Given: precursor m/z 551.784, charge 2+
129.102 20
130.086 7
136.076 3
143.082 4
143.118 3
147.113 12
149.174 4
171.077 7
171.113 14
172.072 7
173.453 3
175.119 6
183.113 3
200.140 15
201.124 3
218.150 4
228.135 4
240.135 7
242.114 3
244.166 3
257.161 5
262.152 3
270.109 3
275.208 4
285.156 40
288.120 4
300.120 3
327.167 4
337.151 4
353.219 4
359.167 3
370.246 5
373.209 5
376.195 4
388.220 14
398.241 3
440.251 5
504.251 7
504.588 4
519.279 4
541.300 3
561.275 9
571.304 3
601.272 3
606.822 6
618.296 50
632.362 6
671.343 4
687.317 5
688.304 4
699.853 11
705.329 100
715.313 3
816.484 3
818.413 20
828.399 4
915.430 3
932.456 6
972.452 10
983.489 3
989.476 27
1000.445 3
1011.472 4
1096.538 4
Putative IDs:
#1 IGNLSGGQNSR: 0.99
Mods: none | Molecular formula: C43H75N17O17 | Theoretical neutral mass: 1101.5527 Da | Backbone bonds with an ion: 10 of 10 | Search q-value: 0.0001 | Protein match: ABC transporter, ATP-binding protein (uup, D5RCY8) | Organism: Fusobacterium nucleatum | Observed mass: 1101.553 Da
Assigned peaks: 705.329 = y_7, 618.296 = y_6, 285.156 = b_3, 989.476 = y_10, 818.413 = y_8, 200.140 = int NL-CO, 171.113 = b_2, 972.452 = y_10-NH3, 561.275 = y_5, 504.251 = y_4, 172.072 = int GN, 932.456 = y_9, 175.119 = y_1, 370.246 = a_4, 687.317 = y_7-H2O, 257.161 = a_3, 688.304 = y_7-NH3, 228.135 = int NL, 376.195 = y_3, 262.152 = y_2, 601.272 = y_6-NH3, 143.118 = a_2, 915.430 = y_9-NH3, 359.167 = y_3-NH3, 183.113 = int LS-H2O, 398.241 = b_4, 201.124 = int LS

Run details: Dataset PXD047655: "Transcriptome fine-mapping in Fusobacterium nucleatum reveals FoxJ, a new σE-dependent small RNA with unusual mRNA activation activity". Organism: Fusobacterium nucleatum subsp. nucleatum ATCC 23726. Sample conditions: strain: ATCC 23726; material: cells; genome: NZ_CP028109.1. The protein sample was treated with trypsin for digestion. The instrument in this experiment was Orbitrap Fusion; ions were fragmented by HCD.